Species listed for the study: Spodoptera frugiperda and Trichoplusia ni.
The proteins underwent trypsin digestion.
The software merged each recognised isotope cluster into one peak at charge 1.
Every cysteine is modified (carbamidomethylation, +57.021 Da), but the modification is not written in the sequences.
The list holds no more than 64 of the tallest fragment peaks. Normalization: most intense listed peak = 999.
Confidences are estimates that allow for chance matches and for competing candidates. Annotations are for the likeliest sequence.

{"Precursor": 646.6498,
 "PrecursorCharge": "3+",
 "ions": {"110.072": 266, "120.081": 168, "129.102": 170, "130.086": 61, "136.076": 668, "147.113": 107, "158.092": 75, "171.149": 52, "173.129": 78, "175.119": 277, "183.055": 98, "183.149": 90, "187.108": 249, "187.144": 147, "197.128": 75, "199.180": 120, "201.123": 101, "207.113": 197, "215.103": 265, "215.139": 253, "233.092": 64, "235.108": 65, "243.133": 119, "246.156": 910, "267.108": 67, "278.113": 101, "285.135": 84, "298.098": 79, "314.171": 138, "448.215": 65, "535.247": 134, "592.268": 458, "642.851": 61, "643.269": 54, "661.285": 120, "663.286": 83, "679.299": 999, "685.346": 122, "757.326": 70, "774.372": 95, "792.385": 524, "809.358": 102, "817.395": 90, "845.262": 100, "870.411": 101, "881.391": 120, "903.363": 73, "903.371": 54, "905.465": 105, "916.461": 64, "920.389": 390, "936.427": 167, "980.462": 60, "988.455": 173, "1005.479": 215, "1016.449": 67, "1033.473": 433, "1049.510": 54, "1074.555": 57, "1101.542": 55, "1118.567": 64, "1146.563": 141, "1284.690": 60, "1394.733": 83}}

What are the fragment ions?
175.119 = y1; 246.156 = y2; 448.215 = y4; 535.247 = y5; 592.268 = y6; 679.299 = y7; 792.385 = y8; 905.465 = y9; 278.113 = b2; 663.286 = b5; 920.389 = b7; 1033.473 = b8; 1146.563 = b9; 158.092 = y1-17; 661.285 = y7-18; 774.372 = y8-18; 903.363 = b7-17; 1016.449 = b8-17; 1005.479 = a8; 1118.567 = a9; 173.129 = LS-28 internal; 201.123 = LS internal; 267.108 = HE internal; 285.135 = FH internal; 110.072 = Imm-H; 120.081 = Imm-F; 136.076 = Imm-Y

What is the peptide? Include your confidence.
YNTFHEQLLLSGSSDAR
Certainty: 99%
Alternative assignments: n/a

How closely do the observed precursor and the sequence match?
Theoretical m/z 646.6499; mass error -0.2 ppm.

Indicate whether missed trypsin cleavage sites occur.
Zero missed sites.